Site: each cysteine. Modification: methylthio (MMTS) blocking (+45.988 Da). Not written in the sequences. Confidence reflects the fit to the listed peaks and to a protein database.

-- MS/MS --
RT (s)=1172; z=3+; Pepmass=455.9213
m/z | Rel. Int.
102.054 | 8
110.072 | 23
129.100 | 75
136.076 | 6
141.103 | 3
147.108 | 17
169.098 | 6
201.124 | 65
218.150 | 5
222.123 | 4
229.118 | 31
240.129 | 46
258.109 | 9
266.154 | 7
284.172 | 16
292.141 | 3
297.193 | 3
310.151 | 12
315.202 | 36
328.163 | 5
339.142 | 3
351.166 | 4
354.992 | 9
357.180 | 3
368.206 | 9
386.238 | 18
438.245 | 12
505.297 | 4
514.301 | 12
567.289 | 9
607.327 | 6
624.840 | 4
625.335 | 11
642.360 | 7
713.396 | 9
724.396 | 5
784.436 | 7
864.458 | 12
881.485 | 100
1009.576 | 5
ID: VEQKPAAQQAPAK [firm, 99%]
Modifications: none | Elemental formula: C59H100N18O19 | Precursor error: +0.6 ppm | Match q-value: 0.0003 | Neutral mass: 1364.742 Da
Matched peaks: 102.054: imm E | 141.103: int(PA-28) | 169.098: int(PA) | 201.124: a(2) | 218.150: y(2) | 229.118: b(2) | 258.109: int(EQ) | 297.193: y(3)-18 | 315.202: y(3) | 328.163: int(AQQ) | 357.180: b(3) | 386.238: y(4) | 505.297: y(10)(2+) | 514.301: y(5) | 567.289: int(PAAQQA) | 624.840: y(12)-18(2+) | 625.335: y(6)-17 | 642.360: y(6) | 713.396: y(7) | 724.396: b(7) | 784.436: y(8) | 864.458: y(9)-17 | 881.485: y(9) | 1009.576: y(10)

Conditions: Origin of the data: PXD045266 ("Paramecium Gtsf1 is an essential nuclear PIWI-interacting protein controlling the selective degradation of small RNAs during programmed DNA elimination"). Material from Paramecium triaurelia was analysed. The sample: strain: 51; material: whole cells; time: about 1.5 h before onset of autogamy; extract: anti-FLAG immunoprecipitation. Cleaved with trypsin. The instrument used was LTQ Orbitrap Elite.